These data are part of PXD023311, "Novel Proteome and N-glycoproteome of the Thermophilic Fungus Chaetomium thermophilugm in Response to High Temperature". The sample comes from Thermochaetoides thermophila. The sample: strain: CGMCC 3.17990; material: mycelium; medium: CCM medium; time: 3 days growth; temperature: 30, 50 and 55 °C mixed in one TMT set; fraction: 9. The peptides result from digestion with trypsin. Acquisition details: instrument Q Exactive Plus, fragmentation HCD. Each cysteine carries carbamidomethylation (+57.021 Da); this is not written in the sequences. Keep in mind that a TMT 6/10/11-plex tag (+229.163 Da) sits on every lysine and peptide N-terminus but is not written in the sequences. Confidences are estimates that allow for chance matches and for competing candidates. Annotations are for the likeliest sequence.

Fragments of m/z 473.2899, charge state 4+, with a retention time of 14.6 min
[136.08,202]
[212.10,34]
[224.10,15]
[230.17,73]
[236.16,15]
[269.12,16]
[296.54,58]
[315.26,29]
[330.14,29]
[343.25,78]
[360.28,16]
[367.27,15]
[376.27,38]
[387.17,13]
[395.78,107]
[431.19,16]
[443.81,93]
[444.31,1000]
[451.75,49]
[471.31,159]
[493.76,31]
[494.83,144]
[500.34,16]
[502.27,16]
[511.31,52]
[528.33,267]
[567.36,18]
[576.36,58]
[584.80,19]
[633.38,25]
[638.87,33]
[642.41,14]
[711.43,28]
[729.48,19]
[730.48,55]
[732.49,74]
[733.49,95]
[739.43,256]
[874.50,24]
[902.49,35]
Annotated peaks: 376.27 y1 +K, 367.27 y2²⁺ +K, 395.78 y3²⁺ +G, 444.31 y4²⁺ +P, 296.54 y4³⁺, 494.83 y5²⁺ +T, 576.36 y6²⁺ +Y, 633.38 y7²⁺ +N, 343.25 b1 +I, 471.31 b2 +Q, 528.33 b3 +G, 739.43 b5 +PN, 902.49 b6 +Y, 567.36 y6-H2O²⁺, 511.31 b3-NH3, 315.26 a1, 500.34 a3, 711.43 a5, 874.50 a6, 212.10 internal PN, 269.12 internal GPN, 136.08 Imm-Y, 230.17 whole tag
Call: IQGPNYTPGKK - 99%
Mods: only the fixed ones
Calculated mass: 1889.1343 Da
Explained intensity: 82%
Bond coverage: 10 of 10
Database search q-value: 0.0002
From protein: Elongation factor 2 (CTHT_0033570, G0S5T7)
Position in protein: 415-425
Organism: Chaetomium thermophilum
Measured neutral mass: 1889.130 Da
Residues the ladder does not order: none